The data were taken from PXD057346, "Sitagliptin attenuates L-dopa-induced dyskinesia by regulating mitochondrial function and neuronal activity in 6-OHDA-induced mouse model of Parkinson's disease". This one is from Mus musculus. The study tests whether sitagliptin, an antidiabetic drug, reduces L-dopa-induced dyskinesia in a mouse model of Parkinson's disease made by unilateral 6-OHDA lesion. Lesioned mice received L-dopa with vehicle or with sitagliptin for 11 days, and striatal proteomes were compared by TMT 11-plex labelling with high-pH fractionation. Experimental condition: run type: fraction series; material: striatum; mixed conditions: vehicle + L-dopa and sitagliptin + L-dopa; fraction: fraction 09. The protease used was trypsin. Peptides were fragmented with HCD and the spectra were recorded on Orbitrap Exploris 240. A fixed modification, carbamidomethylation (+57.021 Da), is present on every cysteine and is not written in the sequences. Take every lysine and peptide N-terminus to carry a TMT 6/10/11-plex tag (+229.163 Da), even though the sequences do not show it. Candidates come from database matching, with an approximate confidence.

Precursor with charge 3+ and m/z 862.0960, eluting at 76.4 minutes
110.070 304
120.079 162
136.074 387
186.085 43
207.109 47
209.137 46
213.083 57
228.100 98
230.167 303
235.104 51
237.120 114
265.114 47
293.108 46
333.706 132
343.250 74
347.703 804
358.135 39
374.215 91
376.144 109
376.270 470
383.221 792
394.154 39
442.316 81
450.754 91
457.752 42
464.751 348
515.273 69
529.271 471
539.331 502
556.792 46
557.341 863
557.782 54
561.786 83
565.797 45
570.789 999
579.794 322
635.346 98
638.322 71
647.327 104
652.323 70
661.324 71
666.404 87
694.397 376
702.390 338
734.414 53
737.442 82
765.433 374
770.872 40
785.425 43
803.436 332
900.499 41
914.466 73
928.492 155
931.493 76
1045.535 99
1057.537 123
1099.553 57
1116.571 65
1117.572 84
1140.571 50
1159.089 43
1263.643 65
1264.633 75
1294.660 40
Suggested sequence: LVDHAYETYFANQTYYK (99%)
Calculated monoisotopic mass: 2583.3051 Da
Explained intensity: 88%
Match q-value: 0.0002
Organism: Mus musculus
Assigned peaks: 570.789: b8-H2O++ | 557.341: b3 | 347.703: b4++ | 383.221: b5++ | 539.331: y2 | 529.271: b7++ | 376.270: y1 | 136.074: Y immonium | 694.397: b4 | 765.433: b5 | 464.751: b6++ | 702.390: y3 | 803.436: y4 | 579.794: b8++ | 110.070: H immonium | 230.167: tag ion | 120.079: F immonium | 928.492: b6 | 1057.537: b7 | 237.120: internal-TY-CO | 376.144: internal-YET-H2O | 1045.535: y6 | 374.215: b5-H2O++ | 666.404: a4 | 1117.572: y7 13C | 737.442: a5 | 442.316: b2 | 931.493: y5 | 343.250: b1 | 914.466: y5-NH3 | 661.324: b9++ | 652.323: b9-H2O++ | 1116.571: y7 | 1263.643: y8 | 1099.553: y7-NH3 | 235.104: internal-AY | 1140.571: b8-H2O | 207.109: internal-AY-CO | 265.114: internal-TY | 293.108: internal-YE | 785.425: y4-H2O | 186.085: internal-AN | 900.499: a6 | 394.154: internal-YET